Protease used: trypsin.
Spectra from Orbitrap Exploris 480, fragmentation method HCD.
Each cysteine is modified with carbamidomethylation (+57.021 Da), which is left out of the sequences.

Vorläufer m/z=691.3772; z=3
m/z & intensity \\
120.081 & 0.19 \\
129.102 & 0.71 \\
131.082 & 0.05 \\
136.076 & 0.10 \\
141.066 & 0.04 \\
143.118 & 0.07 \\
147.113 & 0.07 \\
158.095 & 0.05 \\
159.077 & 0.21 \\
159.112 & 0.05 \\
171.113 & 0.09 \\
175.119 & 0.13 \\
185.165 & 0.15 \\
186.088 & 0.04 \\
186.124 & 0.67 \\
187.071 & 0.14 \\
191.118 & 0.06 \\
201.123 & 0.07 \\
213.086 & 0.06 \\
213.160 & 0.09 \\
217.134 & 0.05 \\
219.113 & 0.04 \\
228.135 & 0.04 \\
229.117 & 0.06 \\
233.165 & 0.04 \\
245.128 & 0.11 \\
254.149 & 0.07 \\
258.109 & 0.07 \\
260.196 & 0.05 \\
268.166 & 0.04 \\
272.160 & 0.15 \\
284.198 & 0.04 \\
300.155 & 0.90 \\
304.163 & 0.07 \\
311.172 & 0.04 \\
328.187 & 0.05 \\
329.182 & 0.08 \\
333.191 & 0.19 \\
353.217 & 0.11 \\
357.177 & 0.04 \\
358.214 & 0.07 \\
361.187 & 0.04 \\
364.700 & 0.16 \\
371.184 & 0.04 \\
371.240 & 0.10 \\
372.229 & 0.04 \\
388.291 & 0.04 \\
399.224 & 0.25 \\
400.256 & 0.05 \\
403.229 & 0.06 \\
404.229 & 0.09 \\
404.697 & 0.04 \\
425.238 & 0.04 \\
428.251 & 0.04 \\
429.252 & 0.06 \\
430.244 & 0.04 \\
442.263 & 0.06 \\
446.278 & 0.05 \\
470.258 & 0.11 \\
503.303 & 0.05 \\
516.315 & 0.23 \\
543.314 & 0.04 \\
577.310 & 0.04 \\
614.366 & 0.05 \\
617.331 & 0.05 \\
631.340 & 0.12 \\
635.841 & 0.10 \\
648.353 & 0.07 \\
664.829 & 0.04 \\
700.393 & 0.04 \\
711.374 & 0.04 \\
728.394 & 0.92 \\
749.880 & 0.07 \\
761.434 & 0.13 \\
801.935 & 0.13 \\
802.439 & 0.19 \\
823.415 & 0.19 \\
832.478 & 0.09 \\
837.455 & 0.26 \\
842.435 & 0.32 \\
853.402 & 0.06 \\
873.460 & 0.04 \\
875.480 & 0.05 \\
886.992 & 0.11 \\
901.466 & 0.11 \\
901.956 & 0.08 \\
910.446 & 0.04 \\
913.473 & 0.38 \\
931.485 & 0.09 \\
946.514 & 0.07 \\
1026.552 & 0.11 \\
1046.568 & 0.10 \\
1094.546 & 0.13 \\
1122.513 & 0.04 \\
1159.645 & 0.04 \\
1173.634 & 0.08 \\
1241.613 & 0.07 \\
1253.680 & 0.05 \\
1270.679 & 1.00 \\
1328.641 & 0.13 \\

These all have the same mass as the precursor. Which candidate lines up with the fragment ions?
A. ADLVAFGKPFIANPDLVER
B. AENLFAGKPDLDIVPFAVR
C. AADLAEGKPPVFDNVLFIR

Answer: A
Matched b and y ions by option: 24 for A, 1 for B and 2 for C.

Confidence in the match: almost certain
Matched peaks:
* 175.119 = y1
* 304.163 = y2
* 403.229 = y3
* 516.315 = y4
* 631.340 = y5
* 728.394 = y6
* 364.700 = y6(2+)
* 842.435 = y7
* 913.473 = y8
* 1026.552 = y9
* 1173.634 = y10
* 1270.679 = y11
* 635.841 = y11(2+)
* 801.935 = y14(2+)
* 837.455 = y15(2+)
* 886.992 = y16(2+)
* 187.071 = b2
* 300.155 = b3
* 399.224 = b4
* 470.258 = b5
* 617.331 = b6
* 802.439 = b8
* 1046.568 = b10
* 1159.645 = b11
* 158.095 = y1-17
* 711.374 = y6-17
* 159.077 = a2
* 272.160 = a3
* 442.263 = a5
* 143.118 = int. VA-28
* 171.113 = int. VA
* 185.165 = int. LV-28
* 186.088 = int. AN
* 186.124 = int. GK
* 191.118 = int. AF-28
* 201.123 = int. DL-28
* 213.086 = int. PD
* 213.160 = int. LV
* 217.134 = int. PF-28
* 219.113 = int. AF
* 229.117 = int. DL
* 245.128 = int. PF
* 284.198 = int. LVA
* 328.187 = int. DLV
* 333.191 = int. FGK
* 358.214 = int. PFI
* 404.229 = int. AFGK
* 425.238 = int. PDLV
* 429.252 = int. PFIA
* 430.244 = int. FGKP
* 120.081 = immonium F
Likely co-fragmented peptide: TGLGVFGLSFYENNADKLK, charge 3, m/z 691.69; its peaks: y1 147.113, y2 260.196, b4 329.182, y3 388.291, b5 428.251, y8 931.485, y9 1094.546, y10 1241.613, y11 1328.641